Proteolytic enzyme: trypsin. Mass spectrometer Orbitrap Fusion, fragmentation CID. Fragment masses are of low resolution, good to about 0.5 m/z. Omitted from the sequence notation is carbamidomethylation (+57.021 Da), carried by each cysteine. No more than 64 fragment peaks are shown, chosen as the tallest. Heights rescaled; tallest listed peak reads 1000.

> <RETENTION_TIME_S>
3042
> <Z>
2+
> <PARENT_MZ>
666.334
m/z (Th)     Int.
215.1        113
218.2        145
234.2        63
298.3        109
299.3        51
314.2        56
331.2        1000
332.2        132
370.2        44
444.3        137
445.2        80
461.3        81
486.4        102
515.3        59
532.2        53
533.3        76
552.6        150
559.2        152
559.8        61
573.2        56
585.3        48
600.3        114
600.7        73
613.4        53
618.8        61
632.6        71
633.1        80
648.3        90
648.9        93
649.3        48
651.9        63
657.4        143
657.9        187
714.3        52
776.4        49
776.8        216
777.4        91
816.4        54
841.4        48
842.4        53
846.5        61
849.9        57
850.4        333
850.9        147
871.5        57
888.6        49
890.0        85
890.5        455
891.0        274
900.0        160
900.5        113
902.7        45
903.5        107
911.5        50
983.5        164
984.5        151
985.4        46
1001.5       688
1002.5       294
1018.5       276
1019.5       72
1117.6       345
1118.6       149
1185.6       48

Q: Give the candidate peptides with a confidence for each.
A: TLVDSNEEIPSK
Reliability: 99%
Could also be: -

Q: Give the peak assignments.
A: [(215.1, "b2"), (234.2, "y2"), (331.2, "y3"), (444.3, "y4"), (559.2, "y10++"), (573.2, "y5"), (613.4, "b6-NH3"), (657.4, "precursor-H2O++"), (816.4, "y7"), (871.5, "b8-NH3"), (903.5, "y8"), (983.5, "b9-H2O"), (1001.5, "b9"), (1002.5, "b9 isotope"), (1018.5, "y9"), (1019.5, "y9 isotope"), (1117.6, "y10"), (1118.6, "y10 isotope"), (1185.6, "b11")]

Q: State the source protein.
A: Adenylate kinase (AB1Y20_022915, A0AB34JBK0), residues 103 to 114.